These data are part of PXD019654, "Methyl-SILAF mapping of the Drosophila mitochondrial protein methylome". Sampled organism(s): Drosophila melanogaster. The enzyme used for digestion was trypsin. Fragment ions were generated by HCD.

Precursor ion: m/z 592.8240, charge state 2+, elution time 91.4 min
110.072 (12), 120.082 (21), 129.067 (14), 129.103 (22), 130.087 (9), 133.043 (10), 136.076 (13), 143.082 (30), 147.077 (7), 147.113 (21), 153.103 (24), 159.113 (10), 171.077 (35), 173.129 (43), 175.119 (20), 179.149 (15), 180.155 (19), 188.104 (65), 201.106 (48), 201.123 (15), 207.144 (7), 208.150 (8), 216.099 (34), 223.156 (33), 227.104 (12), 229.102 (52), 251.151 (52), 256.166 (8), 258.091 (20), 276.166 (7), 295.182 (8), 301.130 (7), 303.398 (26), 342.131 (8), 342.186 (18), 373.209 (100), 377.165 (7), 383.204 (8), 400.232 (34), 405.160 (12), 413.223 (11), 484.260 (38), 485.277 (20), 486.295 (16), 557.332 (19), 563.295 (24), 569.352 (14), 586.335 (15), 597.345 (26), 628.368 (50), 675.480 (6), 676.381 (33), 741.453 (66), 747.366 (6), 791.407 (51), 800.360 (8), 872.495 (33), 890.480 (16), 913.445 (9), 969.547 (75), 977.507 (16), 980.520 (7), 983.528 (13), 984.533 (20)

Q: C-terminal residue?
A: K, lysine.

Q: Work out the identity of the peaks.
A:
| m/z | ion |
|---|---|
| 147.113 | y(1) |
| 373.209 | y(3) |
| 486.295 | y(4) |
| 557.332 | y(5) |
| 628.368 | y(6) |
| 741.453 | y(7) |
| 872.495 | y(8) |
| 969.547 | y(9) |
| 485.277 | y(9)^2+ |
| 216.099 | b(2) |
| 129.103 | y(1)-18 |
| 130.087 | y(1)-17 |
| 188.104 | a(2) |
| 256.166 | int(LAA) |
| 342.186 | int(PML) |
| 413.223 | int(PMLA) |
| 484.260 | int(PMLAA) |
| 597.345 | int(PMLAAL) |

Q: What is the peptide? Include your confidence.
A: NTPMLAALPEK, 99%

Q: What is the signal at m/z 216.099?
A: m/z 216.099 is assigned as b(2), that is, the first 2 residues (NT), charge 1+.

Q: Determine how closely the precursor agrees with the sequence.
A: The theoretical m/z is 592.8208, which gives an error of +5.4 ppm.

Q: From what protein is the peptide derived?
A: 3-hydroxyacyl-CoA dehydrogenase type-2 (scu, O18404), residues 196 to 206.

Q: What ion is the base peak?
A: Peak m/z 373.209 -> y(3): the last 3 residues (PEK), charge 1+.